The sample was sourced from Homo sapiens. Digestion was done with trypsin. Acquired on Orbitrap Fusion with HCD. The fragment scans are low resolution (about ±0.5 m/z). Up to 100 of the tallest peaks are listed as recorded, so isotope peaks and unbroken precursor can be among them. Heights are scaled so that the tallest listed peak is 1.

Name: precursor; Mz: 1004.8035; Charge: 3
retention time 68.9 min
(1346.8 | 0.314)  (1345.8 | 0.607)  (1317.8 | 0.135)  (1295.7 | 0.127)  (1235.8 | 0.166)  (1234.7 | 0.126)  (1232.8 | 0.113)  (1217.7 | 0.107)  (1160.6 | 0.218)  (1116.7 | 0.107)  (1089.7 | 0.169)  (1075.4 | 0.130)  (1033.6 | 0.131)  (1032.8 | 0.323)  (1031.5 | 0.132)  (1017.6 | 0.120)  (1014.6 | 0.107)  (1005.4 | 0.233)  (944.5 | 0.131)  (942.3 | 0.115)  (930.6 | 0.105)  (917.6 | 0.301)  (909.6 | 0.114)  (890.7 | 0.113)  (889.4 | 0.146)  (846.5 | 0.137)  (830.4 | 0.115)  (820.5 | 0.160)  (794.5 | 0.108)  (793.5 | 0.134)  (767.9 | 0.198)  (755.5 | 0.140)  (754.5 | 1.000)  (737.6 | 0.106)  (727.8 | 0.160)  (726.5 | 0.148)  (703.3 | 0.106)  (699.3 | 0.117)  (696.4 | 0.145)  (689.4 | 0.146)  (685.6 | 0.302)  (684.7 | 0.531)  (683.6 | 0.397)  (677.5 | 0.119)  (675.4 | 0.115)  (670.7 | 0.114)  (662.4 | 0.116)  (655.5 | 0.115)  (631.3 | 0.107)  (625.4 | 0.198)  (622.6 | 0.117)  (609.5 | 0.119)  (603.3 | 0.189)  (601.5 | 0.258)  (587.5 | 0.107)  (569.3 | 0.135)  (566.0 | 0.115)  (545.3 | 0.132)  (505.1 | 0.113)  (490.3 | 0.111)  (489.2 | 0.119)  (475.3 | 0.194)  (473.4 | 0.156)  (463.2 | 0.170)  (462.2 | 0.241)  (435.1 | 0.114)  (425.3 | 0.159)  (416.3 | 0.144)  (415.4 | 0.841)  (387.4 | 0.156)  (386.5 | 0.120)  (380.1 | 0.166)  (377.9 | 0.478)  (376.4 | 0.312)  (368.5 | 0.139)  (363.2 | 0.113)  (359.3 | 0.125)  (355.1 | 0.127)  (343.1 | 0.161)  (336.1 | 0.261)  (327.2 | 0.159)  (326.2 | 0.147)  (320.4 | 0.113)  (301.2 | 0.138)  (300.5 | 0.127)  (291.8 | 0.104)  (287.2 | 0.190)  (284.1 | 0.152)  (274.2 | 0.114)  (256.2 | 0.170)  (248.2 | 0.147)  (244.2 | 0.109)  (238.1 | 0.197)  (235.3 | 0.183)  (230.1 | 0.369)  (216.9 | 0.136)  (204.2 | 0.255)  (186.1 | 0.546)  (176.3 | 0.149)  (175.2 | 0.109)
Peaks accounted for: y2+ +AN 204.2; b2+ +[+229.1629]-GQ 415.4; b5+ +PGN 683.6; b6+ +A 754.5; b6++ 377.9; b7+ +Y 917.6; b8+ +D 1032.8; b9+ +G 1089.7; b10+ +A 1160.6; b11+ +G 1217.7; b12+ +Q 1345.8; y2-H2O+ 186.1; y3-NH3+ 301.2; a2+ 387.4; a5+ 655.5; y8-H2O+ or a6+ 726.5; b2+ M+1 416.3; b6+ M+1 755.5; b8+ M+1 1033.6; b12+ M+1 1346.8
Putative peptide: [+229.1629]-GQPGNAYDGAGQPSAAYLSM[+15.9949]SQGAVANAN, probability 0.90
Mods: a TMT 6/10/11-plex tag on the N-terminus and oxidation on M20; Calculated monoisotopic mass: 3011.3882 Da; Precursor mass error: +0.2 ppm; Matched intensity: 35%; Organism: Homo sapiens; Observed mass: 3011.389 Da; Order not fixed by the main ion series: G1-Q2, P3-N5, P13-N27, A28-N29